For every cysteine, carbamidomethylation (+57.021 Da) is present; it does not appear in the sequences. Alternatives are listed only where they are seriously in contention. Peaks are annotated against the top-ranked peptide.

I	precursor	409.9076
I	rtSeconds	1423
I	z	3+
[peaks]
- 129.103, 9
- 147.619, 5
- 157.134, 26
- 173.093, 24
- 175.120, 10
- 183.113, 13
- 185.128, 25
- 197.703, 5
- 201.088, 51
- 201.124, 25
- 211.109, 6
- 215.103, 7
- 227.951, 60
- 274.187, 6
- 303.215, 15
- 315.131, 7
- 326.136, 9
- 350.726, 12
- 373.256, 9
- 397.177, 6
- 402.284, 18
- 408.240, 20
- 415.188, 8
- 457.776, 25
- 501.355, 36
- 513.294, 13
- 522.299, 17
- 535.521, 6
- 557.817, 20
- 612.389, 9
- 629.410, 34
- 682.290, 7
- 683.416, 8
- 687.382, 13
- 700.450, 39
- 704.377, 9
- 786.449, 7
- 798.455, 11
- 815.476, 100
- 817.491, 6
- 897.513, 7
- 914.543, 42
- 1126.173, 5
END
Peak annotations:
ion	m/z
y1-H2O	129.103
a2	157.134
internal AE-CO	173.093
b2	185.128
internal AE	201.088
internal VD	215.103
y2	303.215
internal DAQ	315.131
y6²⁺	350.726
y3	402.284
y7²⁺	408.240
y8²⁺	457.776
y4	501.355
y9-H2O²⁺	513.294
y9²⁺	522.299
y10²⁺	557.817
y5-NH3	612.389
y5	629.410
y6-NH3	683.416
y6	700.450
y7-NH3	798.455
y7	815.476
y8-NH3	897.513
y8	914.543
Peptide call: IAEVDAQVVRK [secure]
Modified residues: none
Formula: C53H94N16O17
Monoisotopic mass: 1226.6983 Da
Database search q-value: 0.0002
Source protein: Cytochrome b-c1 complex subunit 1, mitochondrial (LOC101719627, G5AVL7)
Species: Heterocephalus glaber
Order not fixed by the main ion series: R10-K11

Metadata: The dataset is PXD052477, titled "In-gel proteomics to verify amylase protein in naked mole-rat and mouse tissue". Organisms in this study: Mus musculus and Heterocephalus glaber. Digestion was done with trypsin. Tandem mass spectra were obtained on Orbitrap Exploris 480 by means of HCD fragmentation.